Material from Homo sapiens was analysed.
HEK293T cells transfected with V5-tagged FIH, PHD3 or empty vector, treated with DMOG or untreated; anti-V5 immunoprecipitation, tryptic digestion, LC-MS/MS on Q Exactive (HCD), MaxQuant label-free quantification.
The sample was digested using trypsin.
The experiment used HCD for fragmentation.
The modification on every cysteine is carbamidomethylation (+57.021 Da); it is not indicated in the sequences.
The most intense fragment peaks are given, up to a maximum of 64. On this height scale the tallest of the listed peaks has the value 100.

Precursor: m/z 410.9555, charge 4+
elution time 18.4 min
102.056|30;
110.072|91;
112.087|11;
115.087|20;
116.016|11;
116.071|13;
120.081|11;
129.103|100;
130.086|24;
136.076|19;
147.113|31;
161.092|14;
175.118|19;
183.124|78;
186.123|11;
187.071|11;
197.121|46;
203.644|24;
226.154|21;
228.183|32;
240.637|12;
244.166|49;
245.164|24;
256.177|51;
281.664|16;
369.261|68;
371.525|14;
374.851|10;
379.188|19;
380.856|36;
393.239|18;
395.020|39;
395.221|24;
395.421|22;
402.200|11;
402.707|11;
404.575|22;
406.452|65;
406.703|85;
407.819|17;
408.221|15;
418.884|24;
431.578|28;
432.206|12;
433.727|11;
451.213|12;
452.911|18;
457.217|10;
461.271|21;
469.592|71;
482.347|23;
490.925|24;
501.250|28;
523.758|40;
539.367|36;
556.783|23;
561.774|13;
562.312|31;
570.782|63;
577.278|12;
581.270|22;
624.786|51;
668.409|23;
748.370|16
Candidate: RVHSDERPYPCPK
Reliability: 99%
Could also be: none found
Modifications: only the fixed ones
Error: +2.4 ppm
Explained intensity: 52%
Cleavages seen: 7 of 12
Order taken from the database: R1-V2, E6-Y9, P10-C11
Fragment ions:
102.056: Imm-E
110.072: Imm-H
112.087: Imm-R-NH3
120.081: b2-NH3++
129.103: y1-H2O
130.086: y1-NH3
136.076: Imm-Y
147.113: y1
197.121: b3++
226.154: y2-H2O
228.183: a2
240.637: b4++
244.166: y2
256.177: b2
380.856: b9+++
393.239: b3
406.452: prec-H2O++++
406.703: prec-NH3++++
432.206: b7-NH3++
501.250: y4
523.758: y8++
561.774: b9-H2O++
570.782: b9++
577.278: b5-H2O
581.270: y9++
624.786: y10++